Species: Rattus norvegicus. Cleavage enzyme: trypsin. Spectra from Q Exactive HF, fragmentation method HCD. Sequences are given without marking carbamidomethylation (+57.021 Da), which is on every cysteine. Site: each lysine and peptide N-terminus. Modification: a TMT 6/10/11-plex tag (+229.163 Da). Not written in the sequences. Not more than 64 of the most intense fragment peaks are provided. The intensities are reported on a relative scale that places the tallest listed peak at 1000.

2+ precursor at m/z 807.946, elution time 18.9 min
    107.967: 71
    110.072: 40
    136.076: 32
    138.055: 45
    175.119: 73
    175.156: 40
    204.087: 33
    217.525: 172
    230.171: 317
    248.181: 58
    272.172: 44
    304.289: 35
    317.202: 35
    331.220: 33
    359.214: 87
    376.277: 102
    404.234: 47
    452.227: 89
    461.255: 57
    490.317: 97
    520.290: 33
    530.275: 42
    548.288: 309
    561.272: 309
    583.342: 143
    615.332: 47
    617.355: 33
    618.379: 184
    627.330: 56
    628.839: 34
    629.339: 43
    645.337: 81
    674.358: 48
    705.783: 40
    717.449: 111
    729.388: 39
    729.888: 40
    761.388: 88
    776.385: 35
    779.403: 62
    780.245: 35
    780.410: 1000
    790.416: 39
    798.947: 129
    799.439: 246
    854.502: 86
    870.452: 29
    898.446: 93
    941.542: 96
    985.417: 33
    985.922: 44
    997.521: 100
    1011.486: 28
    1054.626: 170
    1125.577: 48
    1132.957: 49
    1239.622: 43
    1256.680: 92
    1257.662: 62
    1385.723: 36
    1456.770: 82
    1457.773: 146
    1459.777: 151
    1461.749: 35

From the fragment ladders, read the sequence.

Neutral precursor mass: 1613.877 Da, from m/z 807.946 at charge 2+.

Take water plus a proton (19.018) as the start and read the y series from the C-terminus:
y1 376.277: +357.259 = K(+229.16)
y2 490.317: +114.040 = N
y3 618.379: +128.062 = Q
y4 717.449: +99.070 = V
y5 854.502: +137.053 = H
y6 941.542: +87.040 = S
y7 1054.626: +113.084 = L/I
y9 1256.680: +202.054 = possibly D + S (order not shown)
Final y -> MH+: 358.20 = E with the terminal +229.16

We read the b series from the N-terminus, starting from a proton (1.007):
b1 359.214: +358.207 = E with the terminal +229.16
b3 561.272: +202.058 = possibly A + M, or D + S (order not shown)
b4 674.358: +113.086 = L/I
b5 761.388: +87.030 = S
b6 898.446: +137.058 = H
b7 997.521: +99.075 = V
b8 1125.577: +128.056 = Q
b9 1239.622: +114.045 = N
MH+ - H2O - last b ion: 357.25 = K(+229.16)

The steps fix E<gap 202.058>LSHVQNK, where a mass stands for residues that they leave open. L is written for L/I.

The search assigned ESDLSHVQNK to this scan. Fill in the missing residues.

The gap of 202.058 is SD, calculated 202.059.
Whole peptide: calculated 1613.878 Da, measured 1613.877.

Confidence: secure
Matched peaks: 110.072 (imm H) | 230.171 (whole tag) | 331.220 (a(1)) | 359.214 (b(1)) | 376.277 (y(1)) | 452.227 (SHVQ internal) | 490.317 (y(2)) | 561.272 (b(3)) | 618.379 (y(3)) | 628.839 (y(9) 2+) | 629.339 (y(9) 2+ iso1) | 674.358 (b(4)) | 717.449 (y(4)) | 761.388 (b(5)) | 798.947 (parent-H2O 2+) | 799.439 (parent-NH3 2+) | 854.502 (y(5)) | 870.452 (a(6)) | 898.446 (b(6)) | 941.542 (y(6)) | 997.521 (b(7)) | 1054.626 (y(7)) | 1125.577 (b(8)) | 1239.622 (b(9)) | 1256.680 (y(9))